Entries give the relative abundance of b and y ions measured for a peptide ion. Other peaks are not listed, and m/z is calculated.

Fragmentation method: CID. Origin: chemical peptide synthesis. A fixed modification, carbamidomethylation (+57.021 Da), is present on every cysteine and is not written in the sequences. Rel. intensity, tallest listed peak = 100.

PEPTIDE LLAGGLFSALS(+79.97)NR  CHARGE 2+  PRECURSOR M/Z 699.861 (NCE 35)
(227.175,14%) (b2)
(289.162,12%) (y2)
(298.213,9%) (b3)
(355.234,3%) (b4)
(364.160,1%) (y6^2)
(412.255,23%) (b5)
(437.695,4%) (y7^2)
(456.160,38%) (y3)
(494.237,6%) (y8^2)
(522.747,3%) (y9^2)
(525.340,52%) (b6)
(551.258,8%) (y10^2)
(569.244,21%) (y4)
(586.777,87%) (y11^2)
(640.281,27%) (y5)
(643.319,48%) (y12^2)
(672.408,100%) (b7)
(727.313,83%) (y6)
(759.440,18%) (b8)
(830.477,21%) (b9)
(874.382,85%) (y7)
(943.561,20%) (b10)
(987.466,10%) (y8)
(1044.487,14%) (y9)
(1101.509,33%) (y10)
(1110.559,3%) (b11)
(1172.546,34%) (y11)
(1224.602,4%) (b12)

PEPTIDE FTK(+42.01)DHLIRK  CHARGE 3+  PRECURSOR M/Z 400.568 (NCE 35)
(147.113,5%) (y1)
(249.123,16%) (b2)
(265.195,5%) (y4^2)
(303.214,3%) (y2)
(333.724,34%) (y5^2)
(336.161,15%) (b5^2)
(391.238,20%) (y6^2)
(416.298,10%) (y3)
(419.229,4%) (b3)
(449.245,2%) (b7^2)
(476.290,100%) (y7^2)
(526.814,41%) (y8^2)
(527.296,40%) (b8^2)
(529.382,12%) (y4)
(534.256,11%) (b4)
(666.441,7%) (y5)
(671.315,6%) (b5)

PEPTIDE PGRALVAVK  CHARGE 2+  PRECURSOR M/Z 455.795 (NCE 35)
(147.113,20%) (y1)
(246.181,13%) (y2)
(248.156,2%) (b5^2)
(297.690,6%) (b6^2)
(311.183,3%) (b3)
(317.218,9%) (y3)
(333.208,27%) (b7^2)
(378.758,1%) (y7^2)
(382.220,7%) (b4)
(407.269,2%) (y8^2)
(416.287,4%) (y4)
(495.304,6%) (b5)
(594.372,21%) (b6)
(600.408,4%) (y6)
(665.409,79%) (b7)
(764.478,100%) (b8)

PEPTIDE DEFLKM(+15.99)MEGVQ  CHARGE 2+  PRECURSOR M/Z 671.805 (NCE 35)
(245.077,10%) (b2)
(246.145,3%) (y2)
(303.166,3%) (y3)
(392.145,28%) (b3)
(432.209,8%) (y4)
(505.229,30%) (b4)
(520.725,2%) (b8^2)
(549.236,4%) (b9^2)
(549.770,42%) (y9^2)
(598.770,16%) (b10^2)
(614.291,6%) (y10^2)
(633.324,7%) (b5)
(710.285,23%) (y6)
(838.380,49%) (y7)
(911.400,18%) (b7)
(951.464,17%) (y8)
(1040.443,17%) (b8)
(1097.464,9%) (b9)
(1098.532,14%) (y9)
(1196.533,100%) (b10)

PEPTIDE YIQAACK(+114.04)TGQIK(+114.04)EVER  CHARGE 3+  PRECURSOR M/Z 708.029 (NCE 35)
(277.155,8%) (b2)
(304.162,7%) (y2)
(387.709,3%) (y5^2)
(403.230,6%) (y3)
(405.213,11%) (b3)
(444.251,6%) (y6^2)
(475.232,1%) (b7^2)
(476.250,4%) (b4)
(508.280,2%) (y7^2)
(525.755,3%) (b8^2)
(532.273,10%) (y4)
(536.791,9%) (y8^2)
(547.287,6%) (b5)
(554.266,11%) (b9^2)
(587.315,8%) (y9^2)
(618.296,7%) (b10^2)
(674.838,6%) (b11^2)
(774.410,14%) (y5)
(788.399,36%) (y11^2)
(795.906,5%) (b12^2)
(823.918,47%) (y12^2)
(859.436,100%) (y13^2)
(887.495,8%) (y6)
(909.962,3%) (b14^2)
(923.465,76%) (y14^2)
(949.456,3%) (b7)
(974.483,6%) (b15^2)
(980.007,4%) (y15^2)
(1015.553,2%) (y7)
(1050.504,2%) (b8)
(1072.575,4%) (y8)
(1107.525,1%) (b9)
(1173.622,2%) (y9)
(1235.584,1%) (b10)

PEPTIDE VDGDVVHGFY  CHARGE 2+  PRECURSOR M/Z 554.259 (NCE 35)
(182.081,22%) (y1)
(215.103,24%) (b2)
(272.124,5%) (b3)
(329.150,3%) (y2)
(361.677,1%) (b7^2)
(386.171,4%) (y3)
(387.151,17%) (b4)
(390.188,2%) (b8^2)
(418.701,3%) (y7^2)
(447.211,5%) (y8^2)
(463.722,24%) (b9^2)
(486.219,18%) (b5)
(504.725,8%) (y9^2)
(523.230,37%) (y4)
(585.288,9%) (b6)
(622.298,41%) (y5)
(721.367,27%) (y6)
(722.347,22%) (b7)
(779.368,10%) (b8)
(836.394,7%) (y7)
(893.415,100%) (y8)
(926.437,72%) (b9)
(1008.442,29%) (y9)

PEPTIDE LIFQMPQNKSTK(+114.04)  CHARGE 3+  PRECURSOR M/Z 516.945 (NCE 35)
(227.175,6%) (b2)
(458.746,4%) (y7^2)
(524.266,1%) (y8^2)
(588.296,1%) (y9^2)
(644.840,1%) (b11^2)
(661.830,100%) (y10^2)
(691.373,1%) (y5)
(718.372,5%) (y11^2)
(916.485,2%) (y7)

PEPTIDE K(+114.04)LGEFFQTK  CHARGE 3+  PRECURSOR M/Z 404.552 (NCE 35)
(147.113,11%) (y1)
(178.618,3%) (b2^2)
(188.613,5%) (y3^2)
(207.129,8%) (b3^2)
(248.160,27%) (y2)
(262.147,34%) (y4^2)
(271.650,22%) (b4^2)
(335.682,81%) (y5^2)
(345.184,50%) (b5^2)
(356.229,42%) (b2)
(376.219,77%) (y3)
(413.251,15%) (b3)
(418.719,32%) (b6^2)
(428.714,34%) (y7^2)
(482.748,9%) (b7^2)
(485.256,11%) (y8^2)
(523.287,100%) (y4)
(533.272,11%) (b8^2)
(542.293,74%) (b4)
(670.356,43%) (y5)
(689.362,25%) (b5)
(799.398,2%) (y6)
(856.420,4%) (y7)

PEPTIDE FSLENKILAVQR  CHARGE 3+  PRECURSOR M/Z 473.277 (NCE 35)
(175.119,13%) (y1)
(201.627,5%) (y3^2)
(235.108,6%) (b2)
(237.145,5%) (y4^2)
(293.687,16%) (y5^2)
(303.178,22%) (y2)
(348.192,4%) (b3)
(350.229,2%) (y6^2)
(360.190,5%) (b6^2)
(402.246,100%) (y3)
(414.277,3%) (y7^2)
(416.732,16%) (b7^2)
(477.234,7%) (b4)
(508.792,29%) (b9^2)
(535.819,10%) (y9^2)
(558.327,9%) (b10^2)
(586.367,37%) (y5)
(591.277,2%) (b5)
(592.362,30%) (y10^2)
(622.356,7%) (b11^2)
(635.878,6%) (y11^2)
(699.451,2%) (y6)
(719.372,11%) (b6)
(832.456,29%) (b7)
(945.540,3%) (b8)
(1016.578,3%) (b9)

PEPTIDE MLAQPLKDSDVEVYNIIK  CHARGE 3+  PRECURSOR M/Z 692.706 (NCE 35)
(244.166,1%) (y4^2)
(245.132,12%) (b2)
(260.197,5%) (y2)
(316.169,7%) (b3)
(325.697,1%) (y5^2)
(373.281,3%) (y3)
(375.231,3%) (y6^2)
(439.753,2%) (y7^2)
(444.228,26%) (b4)
(449.247,2%) (b8^2)
(487.324,20%) (y4)
(489.287,13%) (y8^2)
(492.763,2%) (b9^2)
(541.280,4%) (b5)
(546.800,3%) (y9^2)
(550.276,23%) (b10^2)
(590.316,3%) (y10^2)
(599.810,29%) (b11^2)
(647.830,4%) (y11^2)
(650.387,81%) (y5)
(654.364,7%) (b6)
(664.332,69%) (b12^2)
(711.877,3%) (y12^2)
(713.866,43%) (b13^2)
(749.456,61%) (y6)
(768.419,2%) (y13^2)
(782.459,4%) (b7)
(795.398,16%) (b14^2)
(816.946,100%) (y14^2)
(852.419,12%) (b15^2)
(878.498,81%) (y7)
(880.975,10%) (y15^2)
(897.486,3%) (b8)
(908.961,25%) (b16^2)
(916.494,88%) (y16^2)
(965.503,20%) (b17^2)
(973.036,10%) (y17^2)
(977.567,14%) (y8)
(984.518,4%) (b9)
(1092.594,3%) (y9)
(1099.545,19%) (b10)
(1198.614,11%) (b11)
(1327.656,4%) (b12)

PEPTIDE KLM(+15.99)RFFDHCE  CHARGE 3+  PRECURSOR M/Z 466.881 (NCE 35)
(148.060,12%) (y1)
(273.165,5%) (b4^2)
(308.091,40%) (y2)
(354.126,1%) (y5^2)
(420.233,2%) (b6^2)
(445.150,3%) (y3)
(477.747,6%) (b7^2)
(505.711,10%) (y7^2)
(545.323,2%) (b4)
(546.276,83%) (b8^2)
(560.177,4%) (y4)
(579.229,25%) (y8^2)
(626.292,100%) (b9^2)
(635.771,75%) (y9^2)
(692.391,1%) (b5)
(707.245,2%) (y5)
(854.314,1%) (y6)
(954.487,1%) (b7)

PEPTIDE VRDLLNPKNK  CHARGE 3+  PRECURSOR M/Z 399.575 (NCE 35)
(147.113,6%) (y1)
(186.106,1%) (b3^2)
(242.648,4%) (b4^2)
(243.655,40%) (y4^2)
(256.177,3%) (b2)
(261.156,11%) (y2)
(299.190,10%) (b5^2)
(300.677,18%) (y5^2)
(356.211,10%) (b6^2)
(357.219,3%) (y6^2)
(371.204,28%) (b3)
(389.251,9%) (y3)
(413.761,18%) (y7^2)
(468.785,17%) (b8^2)
(471.274,7%) (y8^2)
(484.288,87%) (b4)
(486.303,100%) (y4)
(525.806,13%) (b9^2)
(549.325,4%) (y9^2)
(597.372,67%) (b5)
(600.346,23%) (y5)
(711.415,28%) (b6)
(713.430,2%) (y6)

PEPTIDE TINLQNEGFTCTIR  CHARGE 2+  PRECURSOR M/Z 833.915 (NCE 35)
(288.203,5%) (y2)
(329.182,17%) (b3)
(389.251,16%) (y3)
(442.266,16%) (b4)
(549.281,47%) (y4)
(570.325,14%) (b5)
(613.285,8%) (y10^2)
(650.329,77%) (y5)
(669.827,7%) (y11^2)
(684.367,7%) (b6)
(726.849,97%) (y12^2)
(783.391,2%) (y13^2)
(797.397,28%) (y6)
(813.410,21%) (b7)
(854.419,100%) (y7)
(870.432,4%) (b8)
(983.461,50%) (y8)
(1017.500,15%) (b9)
(1097.504,90%) (y9)
(1118.548,10%) (b10)
(1225.563,51%) (y10)
(1278.578,11%) (b11)
(1338.647,24%) (y11)
(1379.626,4%) (b12)
(1452.690,11%) (y12)
(1492.710,10%) (b13)

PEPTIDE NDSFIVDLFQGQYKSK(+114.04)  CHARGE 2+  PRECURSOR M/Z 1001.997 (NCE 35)
(317.109,3%) (b3)
(348.188,35%) (y2)
(464.178,9%) (b4)
(476.283,29%) (y3)
(550.280,2%) (y8^2)
(577.262,23%) (b5)
(606.822,2%) (y9^2)
(639.346,36%) (y4)
(664.336,2%) (y10^2)
(676.330,17%) (b6)
(713.870,4%) (y11^2)
(767.405,8%) (y5)
(770.412,9%) (y12^2)
(791.357,17%) (b7)
(824.426,100%) (y6)
(828.407,4%) (b14^2)
(843.946,19%) (y13^2)
(871.923,3%) (b15^2)
(887.462,53%) (y14^2)
(904.441,25%) (b8)
(944.976,28%) (y15^2)
(952.485,34%) (y7)
(1051.510,27%) (b9)
(1099.553,78%) (y8)
(1179.568,15%) (b10)
(1212.637,50%) (y9)
(1236.589,7%) (b11)
(1327.664,94%) (y10)
(1364.648,14%) (b12)
(1426.733,66%) (y11)
(1527.711,17%) (b13)
(1539.817,20%) (y12)
(1655.806,13%) (b14)
(1686.885,3%) (y13)
(1742.838,15%) (b15)